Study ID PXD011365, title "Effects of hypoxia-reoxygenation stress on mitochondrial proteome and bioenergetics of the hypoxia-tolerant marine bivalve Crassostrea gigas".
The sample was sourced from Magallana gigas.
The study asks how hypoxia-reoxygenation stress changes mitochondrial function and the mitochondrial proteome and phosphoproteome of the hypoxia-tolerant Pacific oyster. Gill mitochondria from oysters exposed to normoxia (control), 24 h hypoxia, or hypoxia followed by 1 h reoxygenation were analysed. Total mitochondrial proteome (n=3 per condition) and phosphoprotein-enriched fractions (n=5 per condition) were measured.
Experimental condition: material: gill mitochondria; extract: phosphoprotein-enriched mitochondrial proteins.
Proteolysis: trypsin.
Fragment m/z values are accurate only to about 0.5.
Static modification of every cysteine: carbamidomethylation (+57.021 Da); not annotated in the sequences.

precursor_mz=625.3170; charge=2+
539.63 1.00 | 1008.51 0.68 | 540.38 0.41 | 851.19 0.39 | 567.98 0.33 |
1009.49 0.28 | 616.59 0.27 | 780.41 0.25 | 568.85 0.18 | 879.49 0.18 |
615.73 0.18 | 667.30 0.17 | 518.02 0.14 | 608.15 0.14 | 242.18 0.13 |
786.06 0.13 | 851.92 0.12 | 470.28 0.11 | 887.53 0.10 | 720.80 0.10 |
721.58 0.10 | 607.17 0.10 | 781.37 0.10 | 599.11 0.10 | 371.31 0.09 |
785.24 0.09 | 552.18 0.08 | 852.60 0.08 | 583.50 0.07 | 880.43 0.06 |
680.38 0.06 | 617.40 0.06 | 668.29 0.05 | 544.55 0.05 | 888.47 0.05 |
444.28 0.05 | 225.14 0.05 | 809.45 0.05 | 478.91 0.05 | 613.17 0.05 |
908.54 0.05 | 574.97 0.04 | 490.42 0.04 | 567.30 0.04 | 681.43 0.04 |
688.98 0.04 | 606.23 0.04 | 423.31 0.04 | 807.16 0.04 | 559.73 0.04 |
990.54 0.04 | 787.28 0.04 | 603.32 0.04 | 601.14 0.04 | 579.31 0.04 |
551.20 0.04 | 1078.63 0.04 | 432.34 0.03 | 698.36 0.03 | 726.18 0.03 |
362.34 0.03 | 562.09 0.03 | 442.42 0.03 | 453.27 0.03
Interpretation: LQEVLDEFEK (99%)
Modified residues: none | Molecular formula: C56H88N12O20 | Precursor error: -3.5 ppm | Intensity explained: 38% | Precursor neutral mass: 1248.619 Da | Order taken from the database: L1-Q2, F8-K10
Peak labels:
ion	m/z
y8	1008.51
y8 13C	1009.49
precursor-H2O++	616.59
y6	780.41
y7	879.49
y5	667.30
b2	242.18
b4	470.28
y6 13C	781.37
b3	371.31
y4	552.18
b5	583.50
y7 13C	880.43
b6-H2O	680.38
y5 13C	668.29
b2-NH3	225.14
b7-H2O	809.45
y3	423.31
y8-H2O	990.54
b6	698.36
a4	442.42
b4-NH3	453.27